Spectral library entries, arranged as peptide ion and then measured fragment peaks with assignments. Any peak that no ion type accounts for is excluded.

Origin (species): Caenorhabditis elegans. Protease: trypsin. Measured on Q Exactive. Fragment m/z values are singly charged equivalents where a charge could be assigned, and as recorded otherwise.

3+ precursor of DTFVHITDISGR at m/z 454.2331
  175.119[22] = y1
  189.087[92] = a2
  319.172[36] = y3
  384.201[33] = internal FVH
  432.254[35] = y4
  449.742[55] = y8(2+)
  547.282[18] = y5
  648.330[100] = y6
  761.414[21] = y7
Assignment confidence: 99%

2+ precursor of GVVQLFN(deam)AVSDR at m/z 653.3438
  157.097[19] = b2
  175.118[31] = y1
  256.165[18] = b3
  377.178[14] = y3
  516.763[16] = y9-18(2+)
  547.285[97] = y5
  662.307[64] = y6
  809.383[100] = y7
  922.460[41] = y8
Assignment confidence: 99%